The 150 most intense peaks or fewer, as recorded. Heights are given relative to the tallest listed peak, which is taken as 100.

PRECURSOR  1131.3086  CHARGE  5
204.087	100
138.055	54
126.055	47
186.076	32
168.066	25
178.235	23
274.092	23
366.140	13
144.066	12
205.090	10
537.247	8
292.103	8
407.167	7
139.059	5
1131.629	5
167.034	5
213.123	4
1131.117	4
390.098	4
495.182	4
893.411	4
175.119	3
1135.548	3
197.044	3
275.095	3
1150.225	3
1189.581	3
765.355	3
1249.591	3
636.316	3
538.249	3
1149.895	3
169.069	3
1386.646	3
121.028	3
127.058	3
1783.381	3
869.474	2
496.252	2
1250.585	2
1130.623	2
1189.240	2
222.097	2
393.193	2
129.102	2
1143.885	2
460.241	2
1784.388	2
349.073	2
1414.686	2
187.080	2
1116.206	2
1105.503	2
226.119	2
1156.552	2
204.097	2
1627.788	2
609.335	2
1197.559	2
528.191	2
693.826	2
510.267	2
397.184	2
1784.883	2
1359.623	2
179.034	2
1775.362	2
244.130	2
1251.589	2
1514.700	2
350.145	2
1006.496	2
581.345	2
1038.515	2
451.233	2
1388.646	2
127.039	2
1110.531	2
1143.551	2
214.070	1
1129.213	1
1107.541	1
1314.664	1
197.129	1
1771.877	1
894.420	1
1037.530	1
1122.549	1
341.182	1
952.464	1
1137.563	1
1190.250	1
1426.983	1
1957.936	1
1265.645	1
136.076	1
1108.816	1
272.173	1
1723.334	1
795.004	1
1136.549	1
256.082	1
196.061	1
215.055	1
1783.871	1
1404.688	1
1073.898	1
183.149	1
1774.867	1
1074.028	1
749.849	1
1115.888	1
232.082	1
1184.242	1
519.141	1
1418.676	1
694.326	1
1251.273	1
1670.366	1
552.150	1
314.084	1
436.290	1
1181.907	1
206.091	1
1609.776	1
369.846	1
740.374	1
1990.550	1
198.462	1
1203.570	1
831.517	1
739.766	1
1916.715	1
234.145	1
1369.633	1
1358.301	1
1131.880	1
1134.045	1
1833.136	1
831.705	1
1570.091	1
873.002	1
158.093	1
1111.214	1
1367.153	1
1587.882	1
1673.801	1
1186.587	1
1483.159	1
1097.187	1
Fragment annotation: none made
Matches: no reliable match
Observed mass: 5651.507 Da

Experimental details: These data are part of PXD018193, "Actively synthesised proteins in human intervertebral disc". Species of origin: Homo sapiens. The sample: material: annulus fibrosus; clinical group: adolescent idiopathic scoliosis (young, non-degenerated); treatment: ex vivo explant culture with heavy arginine and lysine in hypoxia (1% oxygen); time: 7 days; medium: arginine- and lysine-free alpha-MEM with 10% dialysed FBS, Arg6 and Lys4. Digestion protease: trypsin. Instrument: Orbitrap Fusion Lumos, HCD.